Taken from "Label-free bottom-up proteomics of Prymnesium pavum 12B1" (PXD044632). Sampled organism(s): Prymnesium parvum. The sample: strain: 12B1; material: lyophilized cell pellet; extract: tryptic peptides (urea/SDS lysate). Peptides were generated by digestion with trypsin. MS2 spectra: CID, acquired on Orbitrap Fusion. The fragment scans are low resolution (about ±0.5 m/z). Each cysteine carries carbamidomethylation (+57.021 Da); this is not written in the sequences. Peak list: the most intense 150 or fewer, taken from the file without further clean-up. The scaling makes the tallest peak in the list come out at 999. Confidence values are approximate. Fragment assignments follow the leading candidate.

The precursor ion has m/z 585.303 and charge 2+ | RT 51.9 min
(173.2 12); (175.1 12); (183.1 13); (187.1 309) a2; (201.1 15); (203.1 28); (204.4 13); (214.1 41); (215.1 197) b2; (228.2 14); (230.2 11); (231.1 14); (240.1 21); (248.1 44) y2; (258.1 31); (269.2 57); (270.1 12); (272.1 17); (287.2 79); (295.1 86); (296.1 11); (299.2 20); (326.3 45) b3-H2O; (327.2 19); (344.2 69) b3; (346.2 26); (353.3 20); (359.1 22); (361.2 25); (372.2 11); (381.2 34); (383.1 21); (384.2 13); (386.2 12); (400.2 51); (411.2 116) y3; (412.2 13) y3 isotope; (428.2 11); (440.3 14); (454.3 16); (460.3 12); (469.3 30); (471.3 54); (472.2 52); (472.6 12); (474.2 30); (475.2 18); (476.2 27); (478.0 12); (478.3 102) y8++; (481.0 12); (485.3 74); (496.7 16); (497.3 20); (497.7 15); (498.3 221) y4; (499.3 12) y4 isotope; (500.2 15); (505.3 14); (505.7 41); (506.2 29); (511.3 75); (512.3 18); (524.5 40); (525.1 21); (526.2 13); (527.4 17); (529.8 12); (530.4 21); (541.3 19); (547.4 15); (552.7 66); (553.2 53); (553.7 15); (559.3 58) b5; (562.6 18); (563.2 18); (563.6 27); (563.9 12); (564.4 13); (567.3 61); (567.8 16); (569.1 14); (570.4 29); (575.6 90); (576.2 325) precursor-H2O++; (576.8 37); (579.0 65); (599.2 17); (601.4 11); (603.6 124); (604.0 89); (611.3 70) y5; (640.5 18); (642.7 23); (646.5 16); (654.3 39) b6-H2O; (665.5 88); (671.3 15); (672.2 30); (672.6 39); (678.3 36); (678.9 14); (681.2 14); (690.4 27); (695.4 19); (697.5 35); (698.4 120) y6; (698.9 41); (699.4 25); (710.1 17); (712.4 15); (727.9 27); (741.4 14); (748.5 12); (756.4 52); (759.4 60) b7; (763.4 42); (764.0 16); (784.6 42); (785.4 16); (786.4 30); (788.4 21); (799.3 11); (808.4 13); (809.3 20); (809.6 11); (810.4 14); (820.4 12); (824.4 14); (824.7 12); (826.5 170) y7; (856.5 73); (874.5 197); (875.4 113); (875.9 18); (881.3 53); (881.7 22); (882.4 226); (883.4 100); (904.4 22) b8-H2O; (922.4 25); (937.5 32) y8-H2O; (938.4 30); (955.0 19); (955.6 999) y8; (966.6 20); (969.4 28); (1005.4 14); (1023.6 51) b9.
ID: TIEQSLSYTK 0.99
Matched intensity: 43%
Species: Prymnesium parvum
Neutral mass: 1168.591 Da
Order not shown by the fragments: T1-I2